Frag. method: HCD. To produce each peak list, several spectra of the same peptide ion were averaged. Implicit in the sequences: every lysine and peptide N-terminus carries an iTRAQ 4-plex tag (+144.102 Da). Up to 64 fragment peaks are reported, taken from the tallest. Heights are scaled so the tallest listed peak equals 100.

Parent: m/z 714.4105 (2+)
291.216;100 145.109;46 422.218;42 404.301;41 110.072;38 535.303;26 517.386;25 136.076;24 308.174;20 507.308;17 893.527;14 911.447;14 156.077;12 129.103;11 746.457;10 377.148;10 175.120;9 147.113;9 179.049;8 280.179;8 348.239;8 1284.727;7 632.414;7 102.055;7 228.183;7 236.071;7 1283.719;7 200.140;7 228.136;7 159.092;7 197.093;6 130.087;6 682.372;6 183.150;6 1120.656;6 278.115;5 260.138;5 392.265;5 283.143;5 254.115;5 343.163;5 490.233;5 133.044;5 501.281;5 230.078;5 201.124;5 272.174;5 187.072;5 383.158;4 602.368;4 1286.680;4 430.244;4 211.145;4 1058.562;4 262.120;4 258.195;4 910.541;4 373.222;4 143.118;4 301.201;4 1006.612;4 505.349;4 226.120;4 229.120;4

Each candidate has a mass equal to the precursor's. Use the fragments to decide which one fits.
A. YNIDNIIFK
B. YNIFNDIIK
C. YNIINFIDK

YNIFNDIIK, candidate B.

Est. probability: 99%
Marked peaks: y1 +K = 291.22 | y2 +I = 404.30 | y3 +I = 517.39 | y4 +D = 632.41 | y5 +N = 746.46 | y6 +F = 893.53 | y7 +I = 1006.61 | y8 +N = 1120.66 | b1 +Y = 308.17 | b2 +N = 422.22 | b3 +I = 535.30 | b4 +F = 682.37 | b6 +ND = 911.45 | a1 = 280.18 | a3 = 507.31 | int NI-CO = 200.14 | int DI-CO = 201.12 | int NI = 228.14 | int DI = 229.12 | int ND = 230.08 | int FN = 262.12 | int NDI = 343.16 | int FND = 377.15 | int IFND = 490.23 | imm Y = 136.08 | whole tag = 145.11